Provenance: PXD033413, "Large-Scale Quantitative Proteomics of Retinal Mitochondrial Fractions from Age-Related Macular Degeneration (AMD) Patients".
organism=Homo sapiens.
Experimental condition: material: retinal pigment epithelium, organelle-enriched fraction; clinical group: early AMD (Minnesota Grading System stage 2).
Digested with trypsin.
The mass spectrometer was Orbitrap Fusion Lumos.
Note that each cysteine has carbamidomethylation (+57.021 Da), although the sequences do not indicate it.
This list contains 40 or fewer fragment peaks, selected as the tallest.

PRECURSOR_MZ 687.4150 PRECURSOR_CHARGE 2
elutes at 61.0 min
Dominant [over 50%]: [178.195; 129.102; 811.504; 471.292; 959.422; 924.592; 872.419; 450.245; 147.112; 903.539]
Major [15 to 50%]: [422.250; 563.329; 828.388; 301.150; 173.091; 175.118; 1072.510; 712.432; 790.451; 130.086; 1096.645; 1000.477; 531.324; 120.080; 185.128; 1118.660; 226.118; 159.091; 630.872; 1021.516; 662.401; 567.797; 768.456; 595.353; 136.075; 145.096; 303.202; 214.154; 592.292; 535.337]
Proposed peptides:
#1 LAAGHLVQLPAGVK (confidence 99%)
Modified residues: none
Molecular formula: C63H108N18O16
Monoisotopic mass: 1372.8191 Da
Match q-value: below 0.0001
Precursor neutral mass: 1372.815 Da
Stretches of unproven order: P10-A11, G12-V13
Identified fragments: 129.102 (y1-H2O) | 130.086 (y1-NH3) | 147.112 (y1) | 185.128 (b2) | 226.118 (internal PAG) | 303.202 (y3) | 422.250 (a5) | 450.245 (b5) | 471.292 (y5) | 531.324 (y10++) | 535.337 (a6) | 563.329 (b6) | 595.353 (y12++) | 630.872 (y13++) | 662.401 (b7) | 712.432 (y7) | 790.451 (b8) | 811.504 (y8) | 903.539 (b9) | 924.592 (y9) | 1118.660 (y11)